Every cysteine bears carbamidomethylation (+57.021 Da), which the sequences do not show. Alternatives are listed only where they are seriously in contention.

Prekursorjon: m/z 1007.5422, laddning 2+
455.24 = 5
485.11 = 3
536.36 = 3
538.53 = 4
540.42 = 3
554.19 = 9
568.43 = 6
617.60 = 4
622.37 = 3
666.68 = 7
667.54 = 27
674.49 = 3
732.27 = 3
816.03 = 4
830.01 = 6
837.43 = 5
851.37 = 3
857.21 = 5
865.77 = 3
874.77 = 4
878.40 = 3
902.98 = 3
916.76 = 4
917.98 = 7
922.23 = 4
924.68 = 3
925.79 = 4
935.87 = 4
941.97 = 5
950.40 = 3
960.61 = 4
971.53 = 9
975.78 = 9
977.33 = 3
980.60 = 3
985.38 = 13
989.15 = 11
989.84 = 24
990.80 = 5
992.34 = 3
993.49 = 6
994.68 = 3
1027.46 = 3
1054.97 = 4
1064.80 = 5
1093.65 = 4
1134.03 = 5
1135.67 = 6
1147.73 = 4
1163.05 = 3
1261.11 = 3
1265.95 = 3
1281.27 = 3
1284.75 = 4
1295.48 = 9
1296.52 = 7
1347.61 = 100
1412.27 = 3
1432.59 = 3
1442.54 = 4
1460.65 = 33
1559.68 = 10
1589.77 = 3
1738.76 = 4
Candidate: LELVVLPDAADQLM[Oxidation]LTEK
Certainty: 0.99
Other candidates: -
Modifications: oxidation on M14
Chemical formula: C89H152N20O30S
Monoisotopic mass: 2013.0704 Da
Intensity explained: 50%
Bond coverage: 9 of 17
Protein match: Esag5 (BES15S04, G1CRN4)
Protein's organism: Trypanosoma brucei
Measured neutral mass: 2013.070 Da
Peak labels: 455.24 [b4] | 536.36 [b5-H2O] | 554.19 [b5] | 568.43 [y10++] | 667.54 [b6] | 674.49 [y12++] | 732.27 [y6-H2O] | 830.01 [y15++] | 851.37 [a8] | 878.40 [y7] | 950.40 [b9] | 993.49 [y8] | 994.68 [y8 isotope] | 1135.67 [y10] | 1347.61 [y12] | 1460.65 [y13] | 1559.68 [y14] | 1738.76 [b16]

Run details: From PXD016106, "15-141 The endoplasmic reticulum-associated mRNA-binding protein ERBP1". Species of origin: Trypanosoma brucei. Experimental condition: material: bloodstream-form cells, affinity-purified protein complexes; extract: tandem affinity purification eluate. Digest: trypsin. The spectra come from LTQ Orbitrap, and fragmentation was by CID. MS2 resolution: low (0.5 m/z tolerance).